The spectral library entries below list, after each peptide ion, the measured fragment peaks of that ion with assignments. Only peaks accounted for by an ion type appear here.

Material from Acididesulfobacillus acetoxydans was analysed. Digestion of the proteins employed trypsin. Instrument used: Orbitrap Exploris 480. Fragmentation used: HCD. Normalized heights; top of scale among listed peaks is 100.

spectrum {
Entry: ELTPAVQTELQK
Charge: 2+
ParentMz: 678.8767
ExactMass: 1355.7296
     ProductMz  intensity [%]     assignment
--------------------------------------------
      1013.569            100             y9
       507.287             81           y9++
       243.136             42             b2
       215.140             39             a2
       845.475             32             y7
       746.409             31             y6
       557.809             25          y10++
       326.173             25         b3-H2O
       129.103             23         y1-H2O
       916.519             21             y8
       618.348             20             y5
      1114.614             20            y10
       169.098             17    internal-PA
       626.316             11 internal-PAVQTE
       729.381             11         y6-NH3
       344.186              9             b3
       548.811              9      y10-H2O++
       225.126              9         b2-H2O
       147.114              8             y1
       171.115              8    internal-AV
       101.072              6          Imm-Q
       268.169              6   internal-PAV
       494.264              6         b5-H2O
       141.102              6 internal-PA-CO
       388.260              6             y3
       669.868              5 precursor-H2O++
       102.056              5             a1
       517.302              5             y4
       739.393              5             b7
       728.410              5         y6-H2O
       199.108              4    internal-TP
       549.299              4      y10-NH3++
       670.362              4 precursor-NH3++
       593.335              4         b6-H2O
       258.145              3         y2-NH3
}
Assignment confidence: very strong

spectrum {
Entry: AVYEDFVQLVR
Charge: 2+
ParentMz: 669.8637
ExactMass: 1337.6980
     ProductMz  intensity [%]     assignment
--------------------------------------------
       136.076            100          Imm-Y
       876.501             90             y7
      1168.606             80             y9
      1005.544             67             y8
       143.119             60             a2
       761.470             36             y6
       515.333             33             y4
       175.120             26             y1
       171.114             25             b2
       614.405             24             y5
       120.082             23          Imm-F
       293.115             20    internal-YE
       265.120             19 internal-YE-CO
       408.142             16   internal-YED
       987.533             14         y8-H2O
       859.470             13         y7-NH3
       387.274             12             y3
       334.181             11             b3
       102.056             10          Imm-E
       274.191              9             y2
       228.136              6    internal-VQ
       101.072              5          Imm-Q
}
Assignment confidence: very strong

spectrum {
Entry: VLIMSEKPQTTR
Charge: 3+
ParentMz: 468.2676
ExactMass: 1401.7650
     ProductMz  intensity [%]     assignment
--------------------------------------------
       602.329            100             y5
       185.166             94             a2
       539.274             78           y9++
       104.053             55          Imm-M
       213.160             51             b2
       595.816             47          y10++
       473.753             46           y8++
       946.503             39             y8
       175.120             36             y1
       730.427             15             y6
       365.717             13           y6++
       652.359             11          y11++
       859.466             10             y7
       530.269             10       y9-H2O++
       505.281             10             y4
      1077.546              8             y9
       587.303              7      y10-NH3++
}
Assignment confidence: very strong

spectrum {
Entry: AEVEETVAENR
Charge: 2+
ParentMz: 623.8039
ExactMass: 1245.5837
     ProductMz  intensity [%]     assignment
--------------------------------------------
       201.088            100             b2
       947.449             96             y8
       689.362             88             y6
       818.404             83             y7
       489.243             60             y4
      1046.515             56             y9
       588.312             45             y5
       173.093             40             a2
       229.120             26    internal-EV
       175.121             21             y1
       300.160             20             b3
       929.448             19         y8-H2O
       418.209             18             y3
       201.126             16    internal-TV
       289.165             15             y2
       429.202             12             b4
       102.056             10          Imm-E
       358.165              9   internal-EVE
       800.391              9         y7-H2O
}
Assignment confidence: very strong